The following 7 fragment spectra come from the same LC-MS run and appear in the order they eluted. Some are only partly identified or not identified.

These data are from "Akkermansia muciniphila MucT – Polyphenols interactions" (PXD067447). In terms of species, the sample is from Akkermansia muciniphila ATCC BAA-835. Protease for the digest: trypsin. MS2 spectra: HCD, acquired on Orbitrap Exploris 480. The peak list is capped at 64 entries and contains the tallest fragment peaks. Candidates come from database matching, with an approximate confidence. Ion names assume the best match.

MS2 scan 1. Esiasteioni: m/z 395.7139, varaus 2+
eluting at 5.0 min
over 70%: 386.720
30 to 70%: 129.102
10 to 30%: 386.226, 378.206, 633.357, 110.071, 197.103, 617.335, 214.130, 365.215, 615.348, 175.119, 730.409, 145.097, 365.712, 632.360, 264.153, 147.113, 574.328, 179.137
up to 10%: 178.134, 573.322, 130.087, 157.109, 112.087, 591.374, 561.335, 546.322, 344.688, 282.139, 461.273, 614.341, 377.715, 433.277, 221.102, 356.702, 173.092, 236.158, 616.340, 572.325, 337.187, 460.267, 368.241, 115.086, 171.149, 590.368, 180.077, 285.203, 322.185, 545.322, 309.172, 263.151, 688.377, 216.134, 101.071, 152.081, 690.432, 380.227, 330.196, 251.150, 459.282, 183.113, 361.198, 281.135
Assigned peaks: -
Top hit: unknown

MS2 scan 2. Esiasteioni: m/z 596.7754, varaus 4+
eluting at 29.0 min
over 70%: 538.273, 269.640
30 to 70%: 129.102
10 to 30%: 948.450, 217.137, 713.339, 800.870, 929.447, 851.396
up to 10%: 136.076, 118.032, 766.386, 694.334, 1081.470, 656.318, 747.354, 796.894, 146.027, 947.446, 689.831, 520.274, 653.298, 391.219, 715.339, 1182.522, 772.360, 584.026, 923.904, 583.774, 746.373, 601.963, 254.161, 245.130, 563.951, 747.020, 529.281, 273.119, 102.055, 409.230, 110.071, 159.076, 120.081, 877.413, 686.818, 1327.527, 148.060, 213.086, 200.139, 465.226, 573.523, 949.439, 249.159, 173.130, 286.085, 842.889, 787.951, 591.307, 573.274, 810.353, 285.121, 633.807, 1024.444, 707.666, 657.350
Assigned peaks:
- imm. E, 102.06
- imm. H, 110.07
- a1, 118.03
- imm. F, 120.08
- imm. Y, 136.08
- b1, 146.03
- y1, 148.06
- int TG, 159.08
- int AK, 200.14
- int DP, 213.09
- int PR, 254.16
- y4²⁺, 269.64
- int TGN, 273.12
- y2, 285.12
- b3-H2O, 286.09
- int PRH, 391.22
- y7²⁺, 465.23
- y8-H2O²⁺, 520.27
- y8²⁺, 529.28
- y4, 538.27
- y10-H2O²⁺, 591.31
- y15³⁺, 601.96
- y5, 653.30
- y16³⁺, 656.32
- y17³⁺, 694.33
- y18³⁺, 713.34
- y19³⁺, 747.02
- y19³⁺ isotope, 747.35
- y6, 766.39
- b16²⁺, 923.90
- y7, 929.45
- b12, 1327.53
Top hit: [+42.0106]-CTGNYGRFDEAAKYIDPRHE
Conf.: 98%
Close rivals: nothing close

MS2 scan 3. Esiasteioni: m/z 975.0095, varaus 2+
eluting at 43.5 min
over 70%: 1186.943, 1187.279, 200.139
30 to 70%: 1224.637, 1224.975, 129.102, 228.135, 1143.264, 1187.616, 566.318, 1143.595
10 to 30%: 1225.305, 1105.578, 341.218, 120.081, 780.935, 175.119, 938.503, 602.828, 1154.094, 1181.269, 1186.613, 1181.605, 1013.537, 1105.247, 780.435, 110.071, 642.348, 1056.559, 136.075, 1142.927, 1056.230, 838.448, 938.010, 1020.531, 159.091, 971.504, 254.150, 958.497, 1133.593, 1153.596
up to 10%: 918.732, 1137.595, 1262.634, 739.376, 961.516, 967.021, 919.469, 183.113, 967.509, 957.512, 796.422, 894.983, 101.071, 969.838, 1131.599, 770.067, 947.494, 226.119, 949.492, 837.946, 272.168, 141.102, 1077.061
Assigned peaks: -
Top hit: unassigned

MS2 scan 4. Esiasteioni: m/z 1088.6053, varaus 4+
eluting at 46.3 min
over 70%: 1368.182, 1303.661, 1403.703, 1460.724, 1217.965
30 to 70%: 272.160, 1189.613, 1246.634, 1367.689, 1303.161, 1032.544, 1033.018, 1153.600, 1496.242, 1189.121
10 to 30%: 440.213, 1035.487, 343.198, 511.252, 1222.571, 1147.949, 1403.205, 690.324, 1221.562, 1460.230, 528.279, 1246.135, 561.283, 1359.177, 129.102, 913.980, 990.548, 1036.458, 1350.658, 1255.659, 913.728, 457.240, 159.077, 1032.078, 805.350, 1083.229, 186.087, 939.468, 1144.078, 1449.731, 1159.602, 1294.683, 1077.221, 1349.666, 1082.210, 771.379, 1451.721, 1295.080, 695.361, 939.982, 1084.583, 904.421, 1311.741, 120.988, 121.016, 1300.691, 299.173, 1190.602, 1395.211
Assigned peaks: -
Top hit: none found
Seems to contain ions of: SALANAENNAELSVDTLVVKSVMVDEGPTMR, charge 3, m/z 1087.54; its peaks: b2 159.08, b3 272.16, b4 343.20, b5 457.24, b6 528.28, y5 561.28, y6 690.32, y7 805.35, y8 904.42, y11 1221.56

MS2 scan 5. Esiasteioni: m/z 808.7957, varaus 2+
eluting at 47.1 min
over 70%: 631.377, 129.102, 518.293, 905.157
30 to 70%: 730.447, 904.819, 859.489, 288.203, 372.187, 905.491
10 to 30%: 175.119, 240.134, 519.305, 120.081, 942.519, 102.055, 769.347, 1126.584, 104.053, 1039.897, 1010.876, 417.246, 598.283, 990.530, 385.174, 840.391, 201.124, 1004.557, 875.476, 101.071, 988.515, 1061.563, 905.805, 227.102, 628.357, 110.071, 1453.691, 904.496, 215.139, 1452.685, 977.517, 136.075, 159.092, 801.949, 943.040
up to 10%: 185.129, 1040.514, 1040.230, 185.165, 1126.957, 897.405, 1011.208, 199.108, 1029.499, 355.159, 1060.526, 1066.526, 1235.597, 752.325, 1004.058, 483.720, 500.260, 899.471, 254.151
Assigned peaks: -
Top hit: unknown

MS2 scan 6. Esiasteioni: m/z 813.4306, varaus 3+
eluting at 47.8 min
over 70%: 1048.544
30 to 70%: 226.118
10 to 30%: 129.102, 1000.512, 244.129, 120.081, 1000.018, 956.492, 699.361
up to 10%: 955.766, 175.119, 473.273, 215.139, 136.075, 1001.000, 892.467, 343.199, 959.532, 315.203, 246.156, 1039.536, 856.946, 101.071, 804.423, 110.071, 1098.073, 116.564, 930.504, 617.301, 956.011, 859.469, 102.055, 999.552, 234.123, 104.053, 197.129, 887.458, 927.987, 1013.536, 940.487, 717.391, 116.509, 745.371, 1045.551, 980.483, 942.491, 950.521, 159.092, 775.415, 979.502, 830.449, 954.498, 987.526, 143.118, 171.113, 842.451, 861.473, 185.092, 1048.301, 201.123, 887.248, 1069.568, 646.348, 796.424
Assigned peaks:
- imm. Q, 101.07
- imm. F, 120.08
- imm. Y, 136.08
- int GL-CO, 143.12
- imm. W, 159.09
- int GL, 171.11
- y1, 175.12
- int PS, 185.09
- int VP, 197.13
- int LS, 201.12
- b3-H2O, 226.12
- b3, 244.13
- a4, 315.20
- b4, 343.20
- y13-H2O²⁺, 804.42
- y14²⁺, 856.95
- y15²⁺, 892.47
- y16²⁺, 927.99
- b19-H2O²⁺, 942.49
- y17²⁺, 956.49
- y18²⁺, 1000.02
- y18²⁺ isotope, 1000.51
- y19-H2O²⁺, 1039.54
- y19²⁺, 1048.54
- y20²⁺, 1098.07
Top hit: GSVVPSGAASWYQALRTGLSQFR
Conf.: 90%
Close rivals: nothing close

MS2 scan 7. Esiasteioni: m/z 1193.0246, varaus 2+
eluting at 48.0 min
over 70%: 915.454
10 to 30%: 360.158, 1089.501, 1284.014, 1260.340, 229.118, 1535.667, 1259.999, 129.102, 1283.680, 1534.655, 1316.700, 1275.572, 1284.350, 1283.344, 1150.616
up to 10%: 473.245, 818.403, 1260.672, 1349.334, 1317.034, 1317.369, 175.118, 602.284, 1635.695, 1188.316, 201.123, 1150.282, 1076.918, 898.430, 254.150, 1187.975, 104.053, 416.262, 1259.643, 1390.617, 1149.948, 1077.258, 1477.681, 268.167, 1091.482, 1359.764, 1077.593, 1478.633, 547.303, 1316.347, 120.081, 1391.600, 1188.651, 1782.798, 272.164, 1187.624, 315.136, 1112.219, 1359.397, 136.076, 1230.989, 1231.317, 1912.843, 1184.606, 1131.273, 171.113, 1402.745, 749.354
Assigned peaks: -
Top hit: unknown